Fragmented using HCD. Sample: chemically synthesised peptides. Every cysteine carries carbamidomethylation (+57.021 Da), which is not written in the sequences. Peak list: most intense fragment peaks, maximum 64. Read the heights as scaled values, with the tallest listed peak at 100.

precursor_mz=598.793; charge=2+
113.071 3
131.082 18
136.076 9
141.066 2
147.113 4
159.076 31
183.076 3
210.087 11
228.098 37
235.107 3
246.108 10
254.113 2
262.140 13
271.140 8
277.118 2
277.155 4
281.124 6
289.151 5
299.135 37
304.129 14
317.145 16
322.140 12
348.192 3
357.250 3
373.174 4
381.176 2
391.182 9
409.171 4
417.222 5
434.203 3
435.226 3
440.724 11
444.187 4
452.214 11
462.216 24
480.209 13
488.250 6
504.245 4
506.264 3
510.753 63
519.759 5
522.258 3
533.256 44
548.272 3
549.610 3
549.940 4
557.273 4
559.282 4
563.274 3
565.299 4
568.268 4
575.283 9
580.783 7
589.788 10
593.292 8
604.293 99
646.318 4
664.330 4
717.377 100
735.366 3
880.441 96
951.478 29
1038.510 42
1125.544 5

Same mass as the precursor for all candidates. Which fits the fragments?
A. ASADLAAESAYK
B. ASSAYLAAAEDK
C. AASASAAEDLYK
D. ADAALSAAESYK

Option B. Count of matched b and y ions: 6 for A, 21 for B, 3 for C and 3 for D.

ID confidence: very high, 99%
Ions assigned: 131.082 a2, 136.076 imm(Y), 141.066 b2-H2O, 147.113 y1, 159.076 b2, 228.098 b3-H2O, 235.107 internal AY, 246.108 b3, 262.140 y2, 277.155 internal YL, 289.151 a4, 299.135 b4-H2O, 304.129 internal SAY-H2O, 317.145 b4, 322.140 internal SAY, 348.192 internal AYL, 373.174 y3-H2O, 391.182 y3, 409.171 internal SSAY, 435.226 internal SAYL, 440.724 y8++, 452.214 a5, 462.216 y4, 480.209 b5, 510.753 y10-H2O++, 519.759 y10++, 533.256 y5, 563.274 y11++, 565.299 a6, 575.283 b6-H2O, 589.788 precursor-H2O++, 593.292 b6, 604.293 y6, 646.318 b7-H2O, 664.330 b7, 717.377 y7, 735.366 b8, 880.441 y8, 951.478 y9, 1038.510 y10, 1125.544 y11